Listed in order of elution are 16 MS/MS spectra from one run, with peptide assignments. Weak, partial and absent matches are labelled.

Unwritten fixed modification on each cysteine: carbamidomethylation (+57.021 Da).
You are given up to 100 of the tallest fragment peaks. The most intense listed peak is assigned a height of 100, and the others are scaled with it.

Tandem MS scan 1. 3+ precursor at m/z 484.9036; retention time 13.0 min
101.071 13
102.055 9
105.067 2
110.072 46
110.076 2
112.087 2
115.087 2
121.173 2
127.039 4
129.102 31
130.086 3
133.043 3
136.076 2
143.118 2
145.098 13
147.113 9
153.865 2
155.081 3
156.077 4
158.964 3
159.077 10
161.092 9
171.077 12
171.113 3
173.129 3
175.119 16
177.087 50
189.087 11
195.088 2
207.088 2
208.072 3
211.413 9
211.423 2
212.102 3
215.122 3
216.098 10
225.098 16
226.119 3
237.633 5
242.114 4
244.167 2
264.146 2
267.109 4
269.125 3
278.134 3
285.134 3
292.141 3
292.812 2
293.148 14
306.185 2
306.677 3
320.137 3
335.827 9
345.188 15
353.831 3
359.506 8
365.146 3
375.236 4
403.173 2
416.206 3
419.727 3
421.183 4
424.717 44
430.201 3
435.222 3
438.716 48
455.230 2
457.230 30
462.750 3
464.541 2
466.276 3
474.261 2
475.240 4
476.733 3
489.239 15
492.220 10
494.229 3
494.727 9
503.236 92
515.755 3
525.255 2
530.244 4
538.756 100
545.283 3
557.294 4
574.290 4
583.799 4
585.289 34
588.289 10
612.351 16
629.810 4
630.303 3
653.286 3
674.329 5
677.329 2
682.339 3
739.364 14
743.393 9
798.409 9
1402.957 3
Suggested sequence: RYHQPGHEAVTSA
Probability correct: 0.99
Neutral mass: 1451.689 Da
What each peak is:
imm. Q 101.071
imm. E 102.055
imm. H 110.072
imm. R-NH3 112.087
imm. Y 136.076
int. AV-CO 143.118
int. PG 155.081
y_2-H2O 159.077
int. TS-CO 161.092
int. TS-H2O 171.077
int. AV 171.113
y_2 177.087
int. TS 189.087
int. GH 195.088
int. QP 226.119
int. HE 267.109
y_3 278.134
int. PGH 292.141
b_4++ 293.148
int. PGHE 421.183
b_7-NH3++ 430.201
b_7++ 438.716
b_3 457.230
int. PGHEA 492.220
b_8-H2O++ 494.229
b_8-NH3++ 494.727
b_8++ 503.236
b_9-NH3++ 530.244
b_9++ 538.756
a_4 557.294
b_4 585.289
b_10++ 588.289
b_11-H2O++ 629.810
b_11-NH3++ 630.303
b_5 682.339
b_6 739.364

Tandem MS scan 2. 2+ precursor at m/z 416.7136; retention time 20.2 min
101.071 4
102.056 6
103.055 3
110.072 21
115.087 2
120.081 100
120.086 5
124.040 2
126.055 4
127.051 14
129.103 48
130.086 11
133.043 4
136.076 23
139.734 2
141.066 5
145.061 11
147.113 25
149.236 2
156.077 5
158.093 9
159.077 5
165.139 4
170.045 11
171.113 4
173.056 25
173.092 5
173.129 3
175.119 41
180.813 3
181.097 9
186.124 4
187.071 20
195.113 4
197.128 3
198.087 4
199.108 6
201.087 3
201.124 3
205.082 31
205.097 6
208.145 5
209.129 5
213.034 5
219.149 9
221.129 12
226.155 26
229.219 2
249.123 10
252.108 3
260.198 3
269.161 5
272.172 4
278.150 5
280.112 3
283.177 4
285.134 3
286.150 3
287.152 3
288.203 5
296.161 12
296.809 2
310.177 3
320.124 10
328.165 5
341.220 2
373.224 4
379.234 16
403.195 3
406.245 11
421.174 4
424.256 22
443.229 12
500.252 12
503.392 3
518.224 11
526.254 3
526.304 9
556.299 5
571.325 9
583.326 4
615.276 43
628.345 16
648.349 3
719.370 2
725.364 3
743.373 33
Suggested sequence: KPPTFGDA
Probability correct: 0.95
Neutral mass: 831.413 Da
What each peak is:
imm. F 120.081
y_2-H2O 187.071
y_2 205.082
b_2-H2O 208.145
b_2-NH3 209.129
b_2 226.155
int. PPT-H2O 278.150
int. PPT 296.161
int. FGD 320.124
int. PTFG 403.195
b_4-H2O 406.245
int. TFGD 421.174
b_4 424.256
int. PPTF 443.229
int. PPTFG 500.252
int. PTFGD 518.224
b_5 571.325
int. PPTFGD 615.276
b_6 628.345
b_7-H2O 725.364
b_7 743.373

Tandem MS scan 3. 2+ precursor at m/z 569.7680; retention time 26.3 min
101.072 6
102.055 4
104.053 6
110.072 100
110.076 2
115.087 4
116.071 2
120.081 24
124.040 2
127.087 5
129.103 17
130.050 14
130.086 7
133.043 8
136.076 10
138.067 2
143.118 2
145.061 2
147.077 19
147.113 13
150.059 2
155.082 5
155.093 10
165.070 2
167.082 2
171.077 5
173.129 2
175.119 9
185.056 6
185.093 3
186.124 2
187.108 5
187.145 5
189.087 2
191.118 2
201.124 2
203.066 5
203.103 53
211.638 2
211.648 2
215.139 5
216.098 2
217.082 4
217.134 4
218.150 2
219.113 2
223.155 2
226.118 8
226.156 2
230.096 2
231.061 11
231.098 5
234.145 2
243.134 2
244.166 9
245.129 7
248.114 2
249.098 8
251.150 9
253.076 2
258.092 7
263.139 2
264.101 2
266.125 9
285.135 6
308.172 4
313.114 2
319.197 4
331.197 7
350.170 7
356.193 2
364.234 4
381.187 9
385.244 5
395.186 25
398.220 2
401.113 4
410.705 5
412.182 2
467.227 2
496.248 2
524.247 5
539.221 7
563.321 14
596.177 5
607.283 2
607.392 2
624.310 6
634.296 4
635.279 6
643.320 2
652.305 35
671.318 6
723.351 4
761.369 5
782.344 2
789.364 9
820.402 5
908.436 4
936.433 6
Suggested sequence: HQGSELHFPS
Probability correct: 0.95
Neutral mass: 1137.521 Da
What each peak is:
imm. Q 101.072
imm. E 102.055
imm. H 110.072
imm. F 120.081
int. GS 145.061
y_2-H2O 185.093
int. SE-CO 189.087
y_2 203.103
int. EL-CO 215.139
int. SE 217.082
int. FP-CO 217.134
int. LH-CO 223.155
int. EL 243.134
int. FP 245.129
b_2-H2O 248.114
b_2-NH3 249.098
int. LH 251.150
b_2 266.125
int. HF 285.135
y_3 350.170
b_7++ 395.186
int. LHF 398.220
int. SELH 467.227
b_5 539.221
a_6 624.310
b_6-H2O 634.296
b_6-NH3 635.279
b_6 652.305
a_7 761.369
b_7 789.364
a_8 908.436
b_8 936.433

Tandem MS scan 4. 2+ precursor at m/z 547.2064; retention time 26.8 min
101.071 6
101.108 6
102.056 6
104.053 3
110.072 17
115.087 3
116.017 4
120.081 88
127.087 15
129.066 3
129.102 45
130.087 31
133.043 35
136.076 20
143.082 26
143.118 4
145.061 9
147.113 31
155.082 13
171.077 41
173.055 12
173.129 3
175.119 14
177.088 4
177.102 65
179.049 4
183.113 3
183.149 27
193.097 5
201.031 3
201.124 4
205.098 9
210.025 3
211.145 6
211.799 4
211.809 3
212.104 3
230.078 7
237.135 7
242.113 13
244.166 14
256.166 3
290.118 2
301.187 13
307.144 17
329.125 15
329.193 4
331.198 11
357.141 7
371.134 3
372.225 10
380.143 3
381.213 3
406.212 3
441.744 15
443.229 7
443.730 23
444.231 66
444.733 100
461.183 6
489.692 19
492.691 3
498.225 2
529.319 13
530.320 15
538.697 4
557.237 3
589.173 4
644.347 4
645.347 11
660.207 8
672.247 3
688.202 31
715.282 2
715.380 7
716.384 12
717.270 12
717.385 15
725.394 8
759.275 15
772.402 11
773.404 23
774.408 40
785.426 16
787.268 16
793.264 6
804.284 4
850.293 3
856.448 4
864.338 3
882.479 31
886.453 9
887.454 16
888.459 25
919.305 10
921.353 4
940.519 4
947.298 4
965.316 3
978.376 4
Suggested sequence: DGGFCEVCK plus a sodium ion in place of a proton (+21.982 Da), site not determined
Probability correct: 0.90
Neutral mass: 1092.398 Da
What each peak is:
imm. K 101.108
imm. F 120.081
y_1-H2O 129.102
y_1-NH3 130.087
imm. C(cam) 133.043
a_2 145.061
y_1 147.113
b_2 173.055
b_3 230.078
y_2-NH3 290.118
y_2 307.144
y_3 406.212
y_7++ 461.183
y_8++ 489.692
p-NH3++ 538.697
y_4 557.237
a_6 660.207
b_6 688.202
y_5 717.270
a_7 759.275
b_7 787.268
y_6 864.338
a_8 919.305
y_7 921.353
b_8 947.298
y_8 978.376

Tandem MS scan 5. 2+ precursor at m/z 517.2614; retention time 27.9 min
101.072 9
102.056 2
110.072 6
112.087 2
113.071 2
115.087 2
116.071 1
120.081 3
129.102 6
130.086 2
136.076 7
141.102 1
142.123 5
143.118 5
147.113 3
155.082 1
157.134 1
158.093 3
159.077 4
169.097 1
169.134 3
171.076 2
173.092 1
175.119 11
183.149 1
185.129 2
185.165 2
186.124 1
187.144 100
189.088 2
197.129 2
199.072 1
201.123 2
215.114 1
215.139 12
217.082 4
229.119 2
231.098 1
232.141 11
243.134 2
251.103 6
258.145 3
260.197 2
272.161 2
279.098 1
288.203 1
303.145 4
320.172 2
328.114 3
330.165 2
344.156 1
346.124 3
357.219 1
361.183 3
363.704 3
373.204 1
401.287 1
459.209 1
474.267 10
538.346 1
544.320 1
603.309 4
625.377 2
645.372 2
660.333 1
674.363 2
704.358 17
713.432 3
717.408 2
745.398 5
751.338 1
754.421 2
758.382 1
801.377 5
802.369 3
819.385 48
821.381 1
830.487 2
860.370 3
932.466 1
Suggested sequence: TIDTELEGR
Probability correct: 0.99
Neutral mass: 1032.508 Da
What each peak is:
imm. E 102.056
imm. R-NH3 112.087
y_1-NH3 158.093
y_1 175.119
a_2 187.144
int. DT-CO 189.088
b_2-H2O 197.129
int. DT-H2O 199.072
int. ID-CO 201.123
y_2-NH3 215.114
b_2 215.139
int. DT 217.082
int. ID 229.119
int. TE 231.098
y_2 232.141
int. EL 243.134
int. DTE-H2O 328.114
b_3 330.165
y_3-NH3 344.156
int. DTE 346.124
y_3 361.183
int. IDTE 459.209
y_4 474.267
y_5 603.309
y_6 704.358
y_7-H2O 801.377
y_7 819.385
y_8 932.466

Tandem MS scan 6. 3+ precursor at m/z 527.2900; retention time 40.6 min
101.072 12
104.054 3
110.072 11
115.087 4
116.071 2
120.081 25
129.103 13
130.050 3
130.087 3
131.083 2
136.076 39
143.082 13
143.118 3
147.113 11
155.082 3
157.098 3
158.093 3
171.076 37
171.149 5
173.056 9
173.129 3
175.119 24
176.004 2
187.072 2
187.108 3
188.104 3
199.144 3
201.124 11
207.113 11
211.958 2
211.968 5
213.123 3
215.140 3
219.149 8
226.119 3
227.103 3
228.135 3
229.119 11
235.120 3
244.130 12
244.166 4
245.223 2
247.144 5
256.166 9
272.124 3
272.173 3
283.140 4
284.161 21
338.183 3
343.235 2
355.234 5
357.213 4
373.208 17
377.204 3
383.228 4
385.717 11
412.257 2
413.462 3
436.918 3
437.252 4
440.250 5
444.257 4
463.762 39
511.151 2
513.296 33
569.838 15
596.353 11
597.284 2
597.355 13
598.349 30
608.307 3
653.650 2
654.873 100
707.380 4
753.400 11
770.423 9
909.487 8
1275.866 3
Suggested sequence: DGVP(ox)GLVGVP(ox)GRP(ox)GVR
Probability correct: 0.75
Other candidates: anything else (prob. 0.25)
Neutral mass: 1578.848 Da
What each peak is:
int. GV-CO 129.103
int. P(ox)G-CO 143.082
int. GV 157.098
y_1-NH3 158.093
int. P(ox)G 171.076
b_2 173.056
y_1 175.119
int. VP(ox) 213.123
a_3 244.130
int. VGV 256.166
b_3 272.124
int. P(ox)GL 284.161
y_7-NH3++ 377.204
int. VP(ox)GL 383.228
y_7++ 385.717
y_13+++ 436.918
y_13+++ isotope 437.252
int. P(ox)GLVG 440.250
y_4 444.257
y_9++ 463.762
y_10++ 513.296
y_11++ 569.838
y_12++ 598.349
y_13++ 654.873
y_7-NH3 753.400
y_7 770.423
y_9-NH3 909.487

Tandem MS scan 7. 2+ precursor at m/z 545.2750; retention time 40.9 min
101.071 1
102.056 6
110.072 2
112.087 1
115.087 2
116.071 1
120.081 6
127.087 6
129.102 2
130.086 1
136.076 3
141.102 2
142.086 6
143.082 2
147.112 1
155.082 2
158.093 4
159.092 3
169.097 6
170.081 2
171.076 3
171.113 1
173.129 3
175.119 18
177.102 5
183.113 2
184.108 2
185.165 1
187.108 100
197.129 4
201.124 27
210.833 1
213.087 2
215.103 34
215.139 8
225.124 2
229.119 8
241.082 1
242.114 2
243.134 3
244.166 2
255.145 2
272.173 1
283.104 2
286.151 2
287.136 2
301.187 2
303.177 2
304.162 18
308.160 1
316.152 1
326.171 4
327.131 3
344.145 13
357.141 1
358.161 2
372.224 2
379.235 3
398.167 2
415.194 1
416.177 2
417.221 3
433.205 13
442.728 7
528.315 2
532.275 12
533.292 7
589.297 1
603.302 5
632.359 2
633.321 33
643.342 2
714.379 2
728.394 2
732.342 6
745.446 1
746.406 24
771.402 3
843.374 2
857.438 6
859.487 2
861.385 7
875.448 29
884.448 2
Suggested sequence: DVELTVEER
Probability correct: 0.99
Neutral mass: 1088.535 Da
What each peak is:
imm. E 102.056
imm. R-NH3 112.087
y_1-NH3 158.093
int. TV-CO 173.129
y_1 175.119
int. TV-H2O 183.113
a_2 187.108
int. LT-H2O 197.129
int. TV 201.124
b_2 215.103
int. LT 215.139
int. EL-H2O 225.124
int. VE 229.119
int. EL 243.134
y_2-H2O 286.151
y_2-NH3 287.136
y_2 304.162
y_5-H2O++ 308.160
a_3 316.152
b_3 344.145
int. VEE 358.161
y_3-H2O 415.194
y_3-NH3 416.177
y_3 433.205
y_4 532.275
y_5 633.321
y_6-H2O 728.394
y_6 746.406
y_7-H2O 857.438
y_7 875.448

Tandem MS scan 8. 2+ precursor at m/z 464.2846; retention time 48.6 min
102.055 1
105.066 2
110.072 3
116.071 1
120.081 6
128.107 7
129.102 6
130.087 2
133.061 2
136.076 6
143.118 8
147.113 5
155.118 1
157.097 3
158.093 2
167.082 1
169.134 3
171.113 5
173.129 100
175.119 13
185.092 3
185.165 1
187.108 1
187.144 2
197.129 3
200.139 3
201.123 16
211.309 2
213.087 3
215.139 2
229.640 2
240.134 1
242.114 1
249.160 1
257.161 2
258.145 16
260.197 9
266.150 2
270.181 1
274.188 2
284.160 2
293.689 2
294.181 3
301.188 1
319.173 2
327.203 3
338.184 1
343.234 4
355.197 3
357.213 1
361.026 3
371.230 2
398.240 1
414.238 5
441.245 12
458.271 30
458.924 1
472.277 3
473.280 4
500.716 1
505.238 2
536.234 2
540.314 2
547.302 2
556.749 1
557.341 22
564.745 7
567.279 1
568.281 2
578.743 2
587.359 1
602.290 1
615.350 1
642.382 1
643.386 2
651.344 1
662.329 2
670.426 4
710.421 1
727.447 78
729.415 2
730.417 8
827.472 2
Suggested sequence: SIGIVPSVR
Probability correct: 0.99
Neutral mass: 926.555 Da
What each peak is:
int. IG-CO 143.118
int. PS-CO 157.097
y_1-NH3 158.093
int. PS-H2O 167.082
int. VP-CO 169.134
int. IG 171.113
a_2 173.129
y_1 175.119
int. PS 185.092
int. SV 187.108
int. VP 197.129
b_2 201.123
y_4++ 229.640
b_3-H2O 240.134
y_2-NH3 257.161
b_3 258.145
int. VPS-H2O 266.150
int. GIV 270.181
y_2 274.188
int. VPS 284.160
y_6-NH3++ 327.203
a_4 343.234
b_4 371.230
y_4-NH3 441.245
y_4 458.271
y_5-NH3 540.314
y_5 557.341
y_6 670.426
y_7-NH3 710.421
y_7 727.447

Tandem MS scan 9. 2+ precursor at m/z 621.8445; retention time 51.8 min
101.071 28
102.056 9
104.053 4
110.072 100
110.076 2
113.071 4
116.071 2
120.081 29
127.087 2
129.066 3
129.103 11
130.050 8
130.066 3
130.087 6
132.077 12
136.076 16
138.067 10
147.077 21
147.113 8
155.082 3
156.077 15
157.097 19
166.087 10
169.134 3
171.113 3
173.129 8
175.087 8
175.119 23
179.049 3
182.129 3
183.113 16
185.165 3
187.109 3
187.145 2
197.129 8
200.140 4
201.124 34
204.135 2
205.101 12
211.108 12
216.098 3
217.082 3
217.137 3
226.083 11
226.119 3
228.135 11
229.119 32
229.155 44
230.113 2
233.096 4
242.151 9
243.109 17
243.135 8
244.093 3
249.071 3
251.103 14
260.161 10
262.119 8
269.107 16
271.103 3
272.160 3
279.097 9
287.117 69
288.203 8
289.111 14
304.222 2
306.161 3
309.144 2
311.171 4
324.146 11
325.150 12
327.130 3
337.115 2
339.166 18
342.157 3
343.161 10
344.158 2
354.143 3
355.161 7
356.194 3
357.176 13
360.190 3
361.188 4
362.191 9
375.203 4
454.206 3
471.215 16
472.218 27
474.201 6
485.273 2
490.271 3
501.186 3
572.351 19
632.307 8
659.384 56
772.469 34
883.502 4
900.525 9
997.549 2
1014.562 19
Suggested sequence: VENQLSGNLLR
Probability correct: 0.99
Neutral mass: 1241.674 Da
What each peak is:
imm. Q 101.071
imm. E 102.056
y_1 175.119
a_2 201.124
b_2-H2O 211.108
b_2 229.119
y_2 288.203
b_3-H2O 325.150
b_3 343.161
int. NQL 356.194
b_4 471.215
y_5 572.351
y_6 659.384
y_7 772.469
y_8-NH3 883.502
y_8 900.525
y_9-NH3 997.549
y_9 1014.562

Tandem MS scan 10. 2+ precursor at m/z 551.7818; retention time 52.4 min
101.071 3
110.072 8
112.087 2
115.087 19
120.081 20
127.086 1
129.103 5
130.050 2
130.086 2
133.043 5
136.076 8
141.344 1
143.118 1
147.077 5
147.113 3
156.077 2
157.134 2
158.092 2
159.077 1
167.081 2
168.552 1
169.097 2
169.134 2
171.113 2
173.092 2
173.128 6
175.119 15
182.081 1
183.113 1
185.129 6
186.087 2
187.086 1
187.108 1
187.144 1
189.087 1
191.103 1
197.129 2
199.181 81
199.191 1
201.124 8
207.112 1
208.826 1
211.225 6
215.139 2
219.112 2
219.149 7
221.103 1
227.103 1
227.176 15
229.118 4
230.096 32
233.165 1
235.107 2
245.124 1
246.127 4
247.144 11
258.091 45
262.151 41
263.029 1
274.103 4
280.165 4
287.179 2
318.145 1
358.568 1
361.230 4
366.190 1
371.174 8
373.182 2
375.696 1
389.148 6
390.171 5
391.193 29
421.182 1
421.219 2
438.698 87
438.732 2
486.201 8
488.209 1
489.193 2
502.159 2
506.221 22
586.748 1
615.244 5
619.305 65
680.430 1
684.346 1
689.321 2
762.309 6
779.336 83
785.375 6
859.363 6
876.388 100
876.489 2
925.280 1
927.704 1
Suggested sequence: LLPCLDESR
Probability correct: 0.99
Neutral mass: 1101.549 Da
What each peak is:
imm. R-NH3 112.087
imm. C(cam) 133.043
y_1-NH3 158.092
y_1 175.119
a_2 199.181
int. LD-CO 201.124
b_2 227.176
int. LD 229.118
int. PC-CO 230.096
y_2-NH3 245.124
int. PC 258.091
y_2 262.151
int. LPC 371.174
y_3-H2O 373.182
int. CLD 389.148
y_6++ 390.171
y_3 391.193
y_7++ 438.698
int. PCLD 486.201
y_4-H2O 488.209
y_4-NH3 489.193
y_4 506.221
int. PCLDE 615.244
y_5 619.305
y_6-NH3 762.309
y_6 779.336
y_7-NH3 859.363
y_7 876.388

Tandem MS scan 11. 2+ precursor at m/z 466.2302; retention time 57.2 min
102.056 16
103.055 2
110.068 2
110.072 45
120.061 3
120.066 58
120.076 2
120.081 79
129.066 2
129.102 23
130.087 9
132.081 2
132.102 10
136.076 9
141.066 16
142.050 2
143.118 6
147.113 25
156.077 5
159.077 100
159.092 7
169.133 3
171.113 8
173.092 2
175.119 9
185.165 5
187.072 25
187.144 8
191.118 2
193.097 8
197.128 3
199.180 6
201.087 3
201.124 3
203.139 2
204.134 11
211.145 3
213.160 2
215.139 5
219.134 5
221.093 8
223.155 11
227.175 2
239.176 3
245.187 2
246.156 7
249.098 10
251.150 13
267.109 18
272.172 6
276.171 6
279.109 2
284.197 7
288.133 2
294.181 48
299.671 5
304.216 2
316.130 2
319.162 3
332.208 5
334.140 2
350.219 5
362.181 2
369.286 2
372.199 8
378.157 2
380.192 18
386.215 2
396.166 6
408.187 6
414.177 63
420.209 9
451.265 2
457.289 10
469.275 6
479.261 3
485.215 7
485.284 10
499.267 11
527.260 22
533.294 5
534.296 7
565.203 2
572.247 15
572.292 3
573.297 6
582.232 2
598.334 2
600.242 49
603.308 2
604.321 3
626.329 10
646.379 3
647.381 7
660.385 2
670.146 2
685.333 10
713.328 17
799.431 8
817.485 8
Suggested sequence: DAFEHIVT
Probability correct: 0.98
Neutral mass: 930.446 Da
What each peak is:
y_1-H2O 102.056
imm. H 110.072
y_1 120.066
imm. F 120.081
a_2 159.077
b_2 187.072
y_2-H2O 201.124
y_2 219.134
b_3-H2O 316.130
b_3 334.140
int. HIV 350.219
int. EHI-H2O 362.181
int. EHI 380.192
int. FEH-H2O 396.166
int. FEH 414.177
y_4-H2O 451.265
y_4 469.275
int. EHIV 479.261
int. AFEH 485.215
int. FEHI 527.260
a_5 572.247
b_5-H2O 582.232
b_5 600.242
a_6 685.333
b_6 713.328

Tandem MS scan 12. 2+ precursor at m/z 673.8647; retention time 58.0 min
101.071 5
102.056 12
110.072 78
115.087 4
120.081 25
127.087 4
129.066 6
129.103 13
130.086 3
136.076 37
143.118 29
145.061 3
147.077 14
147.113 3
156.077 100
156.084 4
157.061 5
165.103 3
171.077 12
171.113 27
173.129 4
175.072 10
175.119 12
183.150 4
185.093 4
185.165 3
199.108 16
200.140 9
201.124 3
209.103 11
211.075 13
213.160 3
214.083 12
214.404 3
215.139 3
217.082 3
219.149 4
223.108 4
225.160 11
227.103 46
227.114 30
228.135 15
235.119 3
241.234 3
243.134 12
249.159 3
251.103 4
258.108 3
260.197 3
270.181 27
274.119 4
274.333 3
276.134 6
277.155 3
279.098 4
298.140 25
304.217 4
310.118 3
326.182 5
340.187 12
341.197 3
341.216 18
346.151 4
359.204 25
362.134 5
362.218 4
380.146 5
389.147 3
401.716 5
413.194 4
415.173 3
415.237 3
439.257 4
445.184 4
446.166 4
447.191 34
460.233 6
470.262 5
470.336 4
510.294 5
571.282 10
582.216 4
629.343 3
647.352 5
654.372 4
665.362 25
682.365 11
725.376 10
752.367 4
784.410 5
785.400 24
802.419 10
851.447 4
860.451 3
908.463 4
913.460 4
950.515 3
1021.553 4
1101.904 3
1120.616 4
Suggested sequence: GIVFQHPEIVAH
Probability correct: 0.99
Neutral mass: 1345.715 Da
What each peak is:
imm. Q 101.071
imm. E 102.056
imm. H 110.072
imm. F 120.081
a_2 143.118
y_1 156.077
b_2 171.113
y_2-H2O 209.103
y_2 227.114
b_3 270.181
y_3 326.182
int. PEI 340.187
y_7++ 401.716
int. FQH 413.194
int. PEIV 439.257
int. PEIVA 510.294
y_6-H2O 647.352
a_6 654.372
y_6 665.362
b_6 682.365
y_7-H2O 784.410
y_7 802.419
b_8 908.463
y_8-NH3 913.460
b_9 1021.553
b_10 1120.616

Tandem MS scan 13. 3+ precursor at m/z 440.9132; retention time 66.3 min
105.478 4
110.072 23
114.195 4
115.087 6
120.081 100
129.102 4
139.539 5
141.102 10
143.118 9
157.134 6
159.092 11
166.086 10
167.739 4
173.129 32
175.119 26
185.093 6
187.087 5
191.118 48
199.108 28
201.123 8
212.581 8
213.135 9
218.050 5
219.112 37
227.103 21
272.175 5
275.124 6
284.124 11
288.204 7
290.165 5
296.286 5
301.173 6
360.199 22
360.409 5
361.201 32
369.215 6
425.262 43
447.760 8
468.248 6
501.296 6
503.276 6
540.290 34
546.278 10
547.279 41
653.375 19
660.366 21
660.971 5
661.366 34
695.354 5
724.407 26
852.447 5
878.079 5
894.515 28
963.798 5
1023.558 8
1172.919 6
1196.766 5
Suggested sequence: ISPEGLAIDHIR
Probability correct: 0.99
Neutral mass: 1319.718 Da
What each peak is:
imm. H 110.072
a_2 173.129
y_1 175.119
b_2 201.123
y_3++ 213.135
int. PEG 284.124
y_2 288.204
y_3 425.262
y_8++ 447.760
int. PEGLA 468.248
y_9-H2O++ 503.276
y_4 540.290
y_5 653.375
y_6 724.407
y_8 894.515
y_9 1023.558

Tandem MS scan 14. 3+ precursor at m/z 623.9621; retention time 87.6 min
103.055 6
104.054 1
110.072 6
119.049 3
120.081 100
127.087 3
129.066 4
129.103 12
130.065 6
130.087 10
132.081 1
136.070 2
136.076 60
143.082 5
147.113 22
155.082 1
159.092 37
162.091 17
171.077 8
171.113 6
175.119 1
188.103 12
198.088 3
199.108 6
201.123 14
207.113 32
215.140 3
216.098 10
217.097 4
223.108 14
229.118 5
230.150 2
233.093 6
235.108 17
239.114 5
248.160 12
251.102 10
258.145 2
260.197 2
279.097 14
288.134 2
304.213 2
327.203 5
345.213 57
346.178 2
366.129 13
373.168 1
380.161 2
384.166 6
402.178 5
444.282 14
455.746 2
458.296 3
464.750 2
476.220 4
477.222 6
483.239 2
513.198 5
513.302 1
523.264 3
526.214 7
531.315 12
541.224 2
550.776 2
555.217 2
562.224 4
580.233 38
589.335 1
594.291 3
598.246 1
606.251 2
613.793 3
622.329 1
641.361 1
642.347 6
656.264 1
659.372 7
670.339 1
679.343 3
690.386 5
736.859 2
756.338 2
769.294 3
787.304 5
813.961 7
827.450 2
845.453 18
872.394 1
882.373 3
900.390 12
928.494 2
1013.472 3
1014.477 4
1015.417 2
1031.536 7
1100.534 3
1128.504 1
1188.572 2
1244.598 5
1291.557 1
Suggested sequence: FSYDLGSGDTHTMIPTK
Probability correct: 0.99
Neutral mass: 1868.864 Da
What each peak is:
imm. M 104.054
imm. H 110.072
imm. F 120.081
y_1-H2O 129.103
y_1-NH3 130.087
imm. Y 136.076
y_1 147.113
int. LG 171.113
int. PT 199.108
int. DL-CO 201.123
a_2 207.113
b_2-H2O 217.097
int. SY-CO 223.108
int. DL 229.118
y_2-H2O 230.150
int. SY-H2O 233.093
b_2 235.108
int. TH 239.114
y_2 248.160
int. SY 251.102
int. LGS 258.145
int. YD 279.097
y_3-H2O 327.203
y_3 345.213
int. TMI 346.178
int. SYD 366.129
b_3-H2O 380.161
y_8-H2O++ 455.746
y_4 458.296
y_8++ 464.750
int. HTMI 483.239
b_4 513.198
y_10++ 550.776
y_5 589.335
y_11++ 594.291
y_12-H2O++ 613.793
y_13-H2O++ 670.339
y_13++ 679.343
y_6 690.386
y_14++ 736.859
y_7 827.450
y_8 928.494
y_10 1100.534
y_12 1244.598

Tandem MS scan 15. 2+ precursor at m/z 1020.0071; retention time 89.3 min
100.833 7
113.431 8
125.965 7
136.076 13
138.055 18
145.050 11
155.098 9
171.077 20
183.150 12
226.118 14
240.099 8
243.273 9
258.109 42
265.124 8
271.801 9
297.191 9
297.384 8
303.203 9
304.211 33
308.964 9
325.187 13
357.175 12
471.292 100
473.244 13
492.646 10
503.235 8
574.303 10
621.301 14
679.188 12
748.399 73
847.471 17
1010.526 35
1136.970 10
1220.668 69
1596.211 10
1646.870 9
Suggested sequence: STSVDTNNPIYVGGYPAGVK
Probability correct: 0.90
Neutral mass: 2038.000 Da
What each peak is:
imm. Y 136.076
b_2-H2O 171.077
int. PAG 226.118
b_3-H2O 258.109
y_3 303.203
int. NPI 325.187
b_4-H2O 357.175
y_5 471.292
y_8 748.399
y_9 847.471
y_10 1010.526
y_12 1220.668

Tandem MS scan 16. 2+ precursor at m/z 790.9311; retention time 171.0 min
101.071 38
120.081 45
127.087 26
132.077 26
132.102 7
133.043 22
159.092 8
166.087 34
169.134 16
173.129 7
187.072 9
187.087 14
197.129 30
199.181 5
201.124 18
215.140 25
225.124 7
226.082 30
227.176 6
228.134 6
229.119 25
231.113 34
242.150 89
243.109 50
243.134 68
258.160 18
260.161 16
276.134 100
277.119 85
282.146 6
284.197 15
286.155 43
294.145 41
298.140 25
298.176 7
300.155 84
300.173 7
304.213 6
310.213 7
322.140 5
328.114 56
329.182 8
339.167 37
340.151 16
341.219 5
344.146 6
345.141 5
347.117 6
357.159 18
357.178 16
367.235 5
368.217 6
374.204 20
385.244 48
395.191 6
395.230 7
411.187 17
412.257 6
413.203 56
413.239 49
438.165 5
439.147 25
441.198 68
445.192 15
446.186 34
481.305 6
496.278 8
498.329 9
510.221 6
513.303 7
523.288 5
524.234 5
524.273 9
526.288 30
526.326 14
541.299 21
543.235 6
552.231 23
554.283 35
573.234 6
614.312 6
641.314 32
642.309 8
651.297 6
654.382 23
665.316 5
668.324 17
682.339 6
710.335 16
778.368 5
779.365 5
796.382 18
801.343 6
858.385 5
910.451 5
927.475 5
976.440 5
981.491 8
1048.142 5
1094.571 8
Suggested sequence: LEGLIQPDDLINQL
Probability correct: 0.99
Neutral mass: 1579.848 Da
What each peak is:
imm. Q 101.071
y_1 132.102
a_2 215.140
b_2-H2O 225.124
y_2-H2O 242.150
b_2 243.134
y_2 260.161
b_3-H2O 282.146
b_3 300.155
y_3-NH3 357.178
y_3 374.204
a_4 385.244
b_4-H2O 395.230
b_4 413.239
a_5 498.329
b_5 526.326
b_6 654.382
y_8-NH3 910.451
y_8 927.475
b_9 981.491
b_10 1094.571

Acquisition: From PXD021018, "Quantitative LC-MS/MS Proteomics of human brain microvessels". Sample origin: Homo sapiens. Label-free quantitative proteomics of microvessels isolated from human brain samples to measure drug-metabolizing enzymes, transporters and other proteins for use in physiologically based pharmacokinetic models. The samples are individual donor brains. Sample conditions: material: brain microvessels; extract: tryptic peptides (FASP). Protein digestion was performed with trypsin. Data were collected with HCD fragmentation on Q Exactive HF.